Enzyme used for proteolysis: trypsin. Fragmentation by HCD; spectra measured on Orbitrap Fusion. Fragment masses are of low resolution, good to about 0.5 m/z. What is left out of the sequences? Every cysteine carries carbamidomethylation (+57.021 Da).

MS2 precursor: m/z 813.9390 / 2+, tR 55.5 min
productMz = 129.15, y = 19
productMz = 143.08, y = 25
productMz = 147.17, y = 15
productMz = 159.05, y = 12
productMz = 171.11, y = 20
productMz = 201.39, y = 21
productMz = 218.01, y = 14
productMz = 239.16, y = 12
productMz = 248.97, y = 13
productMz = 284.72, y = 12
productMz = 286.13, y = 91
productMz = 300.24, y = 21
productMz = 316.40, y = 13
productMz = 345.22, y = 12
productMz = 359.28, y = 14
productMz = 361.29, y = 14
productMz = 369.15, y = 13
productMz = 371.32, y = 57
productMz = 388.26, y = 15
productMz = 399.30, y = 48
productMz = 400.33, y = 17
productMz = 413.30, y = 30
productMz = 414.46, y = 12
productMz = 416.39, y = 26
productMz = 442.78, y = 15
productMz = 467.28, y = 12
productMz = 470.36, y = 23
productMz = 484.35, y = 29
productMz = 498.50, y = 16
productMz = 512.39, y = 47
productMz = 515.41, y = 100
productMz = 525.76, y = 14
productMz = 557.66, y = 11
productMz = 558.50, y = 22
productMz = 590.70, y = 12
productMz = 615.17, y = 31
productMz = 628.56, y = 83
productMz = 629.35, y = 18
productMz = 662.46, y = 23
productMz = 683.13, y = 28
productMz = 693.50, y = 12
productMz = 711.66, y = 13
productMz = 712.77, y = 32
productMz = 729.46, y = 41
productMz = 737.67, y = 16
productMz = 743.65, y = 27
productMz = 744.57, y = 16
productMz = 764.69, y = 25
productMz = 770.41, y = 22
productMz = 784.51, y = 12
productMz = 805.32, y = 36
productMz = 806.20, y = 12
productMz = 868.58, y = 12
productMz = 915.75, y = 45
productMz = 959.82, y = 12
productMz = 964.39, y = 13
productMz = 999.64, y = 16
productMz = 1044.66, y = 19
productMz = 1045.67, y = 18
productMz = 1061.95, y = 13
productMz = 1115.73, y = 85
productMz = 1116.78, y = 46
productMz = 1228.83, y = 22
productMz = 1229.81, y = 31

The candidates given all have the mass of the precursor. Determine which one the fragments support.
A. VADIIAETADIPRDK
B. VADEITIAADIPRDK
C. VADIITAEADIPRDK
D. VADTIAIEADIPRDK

VADIIAETADIPRDK, labeled A.

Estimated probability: 99%
Peak assignments:
ion	m/z
a2	143.08
y1	147.17
b2	171.11
b3	286.13
a4	371.32
b4	399.30
b4 isotope	400.33
a5	484.35
y4-NH3	498.50
b5	512.39
y4	515.41
y10++	558.50
y11++	615.17
y5	628.56
b7	712.77
y6	743.65
y6 isotope	744.57
y14++	764.69
precursor-H2O++	805.32
y8	915.75
b10	999.64
y9	1044.66
y10	1115.73
y10 isotope	1116.78
y11	1228.83